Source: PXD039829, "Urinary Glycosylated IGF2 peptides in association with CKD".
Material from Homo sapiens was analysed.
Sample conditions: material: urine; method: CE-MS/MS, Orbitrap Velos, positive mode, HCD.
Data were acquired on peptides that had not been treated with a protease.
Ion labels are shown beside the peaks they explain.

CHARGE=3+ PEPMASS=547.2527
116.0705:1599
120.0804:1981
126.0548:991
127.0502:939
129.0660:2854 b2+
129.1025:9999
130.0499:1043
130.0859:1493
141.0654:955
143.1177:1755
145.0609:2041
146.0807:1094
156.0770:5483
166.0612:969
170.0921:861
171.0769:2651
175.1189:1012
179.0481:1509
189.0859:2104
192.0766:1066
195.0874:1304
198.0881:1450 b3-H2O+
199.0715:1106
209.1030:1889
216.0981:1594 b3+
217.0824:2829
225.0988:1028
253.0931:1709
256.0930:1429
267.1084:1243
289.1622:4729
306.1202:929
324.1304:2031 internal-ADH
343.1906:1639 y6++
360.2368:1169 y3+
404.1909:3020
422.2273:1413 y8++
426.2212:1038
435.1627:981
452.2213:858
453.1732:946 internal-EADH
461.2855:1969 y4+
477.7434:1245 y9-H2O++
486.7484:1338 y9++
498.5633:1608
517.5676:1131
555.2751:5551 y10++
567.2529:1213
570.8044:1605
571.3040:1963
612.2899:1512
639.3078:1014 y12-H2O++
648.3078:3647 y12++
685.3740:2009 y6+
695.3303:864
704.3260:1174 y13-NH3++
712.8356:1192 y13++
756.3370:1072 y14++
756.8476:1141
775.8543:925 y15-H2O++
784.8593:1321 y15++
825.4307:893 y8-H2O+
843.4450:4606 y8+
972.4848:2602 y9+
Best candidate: AGSEADHEGTHSTKRG, 99%
Elemental formula: C64H102N24O27; Calculated mass: 1638.7346 Da; Precursor error: +1.0 ppm; Bonds covered: 10 of 15; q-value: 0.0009; Organism: Homo sapiens; Observed mass: 1638.736 Da